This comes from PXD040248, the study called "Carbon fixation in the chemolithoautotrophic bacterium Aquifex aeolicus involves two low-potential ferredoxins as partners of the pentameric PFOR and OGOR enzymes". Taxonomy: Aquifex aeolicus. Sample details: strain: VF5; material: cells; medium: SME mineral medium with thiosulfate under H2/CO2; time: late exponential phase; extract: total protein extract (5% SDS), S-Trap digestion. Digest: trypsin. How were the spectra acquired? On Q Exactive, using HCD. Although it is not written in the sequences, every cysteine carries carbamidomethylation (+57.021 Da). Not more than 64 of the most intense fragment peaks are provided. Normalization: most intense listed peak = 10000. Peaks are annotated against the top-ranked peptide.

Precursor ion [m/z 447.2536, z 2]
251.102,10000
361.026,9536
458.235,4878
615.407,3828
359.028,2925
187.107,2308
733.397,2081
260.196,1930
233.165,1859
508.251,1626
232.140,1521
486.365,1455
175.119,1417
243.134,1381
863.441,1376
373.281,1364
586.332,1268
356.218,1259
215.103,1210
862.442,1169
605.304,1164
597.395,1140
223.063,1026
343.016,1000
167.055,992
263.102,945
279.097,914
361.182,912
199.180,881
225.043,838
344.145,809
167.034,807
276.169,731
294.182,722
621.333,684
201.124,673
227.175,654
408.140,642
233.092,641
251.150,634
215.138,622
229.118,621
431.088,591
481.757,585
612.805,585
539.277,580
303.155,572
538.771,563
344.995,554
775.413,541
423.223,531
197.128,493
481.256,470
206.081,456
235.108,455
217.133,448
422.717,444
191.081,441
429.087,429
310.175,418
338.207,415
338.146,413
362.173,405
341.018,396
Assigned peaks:
251.102: a2
260.196: y2
279.097: b2
338.207: int(EIL-H2O)
356.218: int(EIL)
373.281: y3
408.140: b3
486.365: y4
597.395: y5-H2O
615.407: y5
Hits:
* DYEILLK, 99%
Modifications: none
Elemental formula: C42H68N8O13
Calculated monoisotopic mass: 892.4906 Da
Mass error: +2.3 ppm
Share of listed intensity explained: 28%
Bonds covered: 4 of 6
Protein's organism: Aquifex aeolicus
Precursor neutral mass: 892.493 Da